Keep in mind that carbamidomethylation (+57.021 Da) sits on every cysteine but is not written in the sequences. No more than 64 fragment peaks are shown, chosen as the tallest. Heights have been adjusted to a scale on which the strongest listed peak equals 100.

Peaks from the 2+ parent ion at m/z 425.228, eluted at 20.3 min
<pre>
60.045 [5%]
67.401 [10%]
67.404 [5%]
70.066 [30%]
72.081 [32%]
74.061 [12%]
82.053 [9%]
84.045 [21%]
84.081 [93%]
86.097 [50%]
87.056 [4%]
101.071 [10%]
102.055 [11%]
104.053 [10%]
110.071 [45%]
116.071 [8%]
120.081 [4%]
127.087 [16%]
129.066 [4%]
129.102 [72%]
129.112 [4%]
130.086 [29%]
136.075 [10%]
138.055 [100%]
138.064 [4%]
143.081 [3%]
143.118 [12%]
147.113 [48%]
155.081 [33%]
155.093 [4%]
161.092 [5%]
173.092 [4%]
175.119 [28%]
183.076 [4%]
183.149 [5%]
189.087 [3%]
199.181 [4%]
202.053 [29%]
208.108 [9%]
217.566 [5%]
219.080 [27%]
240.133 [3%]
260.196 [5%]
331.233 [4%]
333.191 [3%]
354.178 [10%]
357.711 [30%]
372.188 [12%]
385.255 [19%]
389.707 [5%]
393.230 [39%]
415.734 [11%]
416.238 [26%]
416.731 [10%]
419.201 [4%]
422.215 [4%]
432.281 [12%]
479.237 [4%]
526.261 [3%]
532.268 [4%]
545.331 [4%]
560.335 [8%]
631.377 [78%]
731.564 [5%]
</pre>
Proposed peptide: AM(+15.99)AQTAIK
Certainty: almost certain
Calculated mass: 848.4426 Da
Cleavages seen: 7 of 7
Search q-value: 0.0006
Protein match: CUGBP Elav-like family member 1 (CELF1, Q92879)
Taxon: Homo sapiens
Measured neutral mass: 848.441 Da
Stretches of unproven order: none
Explained peaks:
<pre>
60.045 [5%] = ?
67.401 [10%] = ?
67.404 [5%] = ?
70.066 [30%] = ?
72.081 [32%] = ?
74.061 [12%] = imm T
82.053 [9%] = ?
84.045 [21%] = imm Q-NH3
84.081 [93%] = imm K-NH3
86.097 [50%] = imm L/I
87.056 [4%] = ?
101.071 [10%] = imm Q
102.055 [11%] = ?
104.053 [10%] = imm M
110.071 [45%] = ?
116.071 [8%] = ?
120.081 [4%] = ?
127.087 [16%] = ?
129.066 [4%] = ?
129.102 [72%] = y1-H2O+
129.112 [4%] = ?
130.086 [29%] = y1-NH3+
136.075 [10%] = ?
138.055 [100%] = ?
138.064 [4%] = ?
143.081 [3%] = ?
143.118 [12%] = ?
147.113 [48%] = y1+
155.081 [33%] = b2-CH4SO+
155.093 [4%] = ?
161.092 [5%] = ?
173.092 [4%] = ?
175.119 [28%] = ?
183.076 [4%] = ?
183.149 [5%] = ?
189.087 [3%] = ?
199.181 [4%] = ?
202.053 [29%] = ?
208.108 [9%] = ?
217.566 [5%] = ?
219.080 [27%] = b2+
240.133 [3%] = ?
260.196 [5%] = y2+
331.233 [4%] = y3+
333.191 [3%] = ?
354.178 [10%] = b4-CH4SO+
357.711 [30%] = y7-CH4SO++
372.188 [12%] = int AQTA
385.255 [19%] = ?
389.707 [5%] = y7++
393.230 [39%] = precursor-CH4SO++
415.734 [11%] = ?
416.238 [26%] = ?
416.731 [10%] = ?
419.201 [4%] = ?
422.215 [4%] = ?
432.281 [12%] = y4+
479.237 [4%] = ?
526.261 [3%] = b6-CH4SO+
532.268 [4%] = ?
545.331 [4%] = ?
560.335 [8%] = y5+
631.377 [78%] = y6+
731.564 [5%] = ?
</pre>

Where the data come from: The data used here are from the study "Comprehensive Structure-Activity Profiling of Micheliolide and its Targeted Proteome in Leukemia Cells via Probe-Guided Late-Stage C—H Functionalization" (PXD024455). The biological material was derived from Homo sapiens. Experimental condition: strain: M9-ENL1; material: cell lysate; extract: neutravidin pull-down with biotinylated micheliolide probe. Proteolytic enzyme: trypsin. Instrument and fragmentation method: Q Exactive Plus, HCD.